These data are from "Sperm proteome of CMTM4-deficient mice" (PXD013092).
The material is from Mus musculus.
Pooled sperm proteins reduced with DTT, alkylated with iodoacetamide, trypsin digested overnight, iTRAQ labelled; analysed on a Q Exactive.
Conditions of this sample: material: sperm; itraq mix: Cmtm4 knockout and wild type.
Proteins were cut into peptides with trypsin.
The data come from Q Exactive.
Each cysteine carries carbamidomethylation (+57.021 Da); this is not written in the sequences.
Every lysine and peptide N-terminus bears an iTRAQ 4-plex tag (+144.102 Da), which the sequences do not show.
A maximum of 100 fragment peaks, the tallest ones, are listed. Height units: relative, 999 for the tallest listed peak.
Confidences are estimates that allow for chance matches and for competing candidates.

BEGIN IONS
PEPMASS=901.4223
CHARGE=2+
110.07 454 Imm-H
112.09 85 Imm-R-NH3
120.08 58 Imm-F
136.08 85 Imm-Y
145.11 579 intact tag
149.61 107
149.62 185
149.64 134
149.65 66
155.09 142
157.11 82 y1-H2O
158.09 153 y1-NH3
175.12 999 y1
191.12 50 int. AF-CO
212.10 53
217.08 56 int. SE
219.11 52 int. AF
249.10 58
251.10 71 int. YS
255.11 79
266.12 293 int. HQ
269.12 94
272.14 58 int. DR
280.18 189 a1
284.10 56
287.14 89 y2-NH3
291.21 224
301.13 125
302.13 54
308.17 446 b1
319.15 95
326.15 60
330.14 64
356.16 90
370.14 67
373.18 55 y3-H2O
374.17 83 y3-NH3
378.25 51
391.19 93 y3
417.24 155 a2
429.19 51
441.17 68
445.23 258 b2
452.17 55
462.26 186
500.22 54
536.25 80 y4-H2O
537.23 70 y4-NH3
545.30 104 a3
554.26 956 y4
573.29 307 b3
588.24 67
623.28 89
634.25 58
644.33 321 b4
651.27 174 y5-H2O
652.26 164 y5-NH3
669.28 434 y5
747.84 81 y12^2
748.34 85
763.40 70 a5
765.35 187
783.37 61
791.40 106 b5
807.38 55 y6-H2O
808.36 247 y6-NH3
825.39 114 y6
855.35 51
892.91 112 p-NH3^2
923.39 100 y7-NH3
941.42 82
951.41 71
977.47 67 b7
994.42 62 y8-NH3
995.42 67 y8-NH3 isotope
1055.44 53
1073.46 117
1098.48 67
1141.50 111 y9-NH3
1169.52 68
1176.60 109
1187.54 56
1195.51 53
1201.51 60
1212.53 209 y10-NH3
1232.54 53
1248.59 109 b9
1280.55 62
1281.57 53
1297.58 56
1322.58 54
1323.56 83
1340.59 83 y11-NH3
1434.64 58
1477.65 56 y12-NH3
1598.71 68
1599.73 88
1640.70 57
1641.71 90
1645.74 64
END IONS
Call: YHQAFADRDYSER, high
Modifications: only the fixed ones
Elemental formula: C76[13C]3H112N23[15N]O25
Precursor error: -0.1 ppm
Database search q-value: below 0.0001
Species: Mus musculus
Order not fixed by the main ion series: A6-D7, S11-E12